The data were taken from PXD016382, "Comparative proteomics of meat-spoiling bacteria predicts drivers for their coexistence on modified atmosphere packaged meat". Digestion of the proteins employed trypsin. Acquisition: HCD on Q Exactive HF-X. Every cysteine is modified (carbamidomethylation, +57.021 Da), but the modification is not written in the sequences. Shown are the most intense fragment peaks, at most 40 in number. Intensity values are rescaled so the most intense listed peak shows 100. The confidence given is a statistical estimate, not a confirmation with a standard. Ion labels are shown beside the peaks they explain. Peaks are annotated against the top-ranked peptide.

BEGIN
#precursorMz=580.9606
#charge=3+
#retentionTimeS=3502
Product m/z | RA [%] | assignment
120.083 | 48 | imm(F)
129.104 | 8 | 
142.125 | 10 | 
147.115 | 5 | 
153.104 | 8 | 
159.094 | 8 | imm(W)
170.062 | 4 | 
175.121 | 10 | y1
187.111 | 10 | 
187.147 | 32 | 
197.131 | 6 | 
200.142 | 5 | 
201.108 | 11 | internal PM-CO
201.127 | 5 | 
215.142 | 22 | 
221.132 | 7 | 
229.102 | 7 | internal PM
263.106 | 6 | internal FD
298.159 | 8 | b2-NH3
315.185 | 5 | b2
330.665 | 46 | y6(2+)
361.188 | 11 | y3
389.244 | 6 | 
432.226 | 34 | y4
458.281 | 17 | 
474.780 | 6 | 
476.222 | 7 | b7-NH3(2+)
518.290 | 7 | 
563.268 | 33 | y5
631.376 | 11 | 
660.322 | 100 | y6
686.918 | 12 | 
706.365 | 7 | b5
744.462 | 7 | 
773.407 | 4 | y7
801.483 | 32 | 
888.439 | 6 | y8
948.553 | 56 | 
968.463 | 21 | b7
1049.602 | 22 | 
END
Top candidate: WKYDLFDLPMAGER
Estimated confidence: confident, 99%
Modifications: none | Elemental formula: C81H117N19O22S | Monoisotopic mass: 1739.8341 Da | Precursor error: +14.8 ppm | Intensity explained: 55% | Bond coverage: 9 of 13 | Protein match: Collagenase-like protease (yrrO, A0A1D2LTC6) | Species: Brochothrix thermosphacta | Neutral mass: 1739.860 Da | Stretches of unproven order: W1-K2, Y3-L5, G12-E13
Probable second peptide in the scan: ITFGLIELEK [z=2] - y1 147.115, b2 215.142, y3 389.244, y4 518.290, y5 631.376, y6 744.462, y7 801.483, y8 948.553, y9 1049.602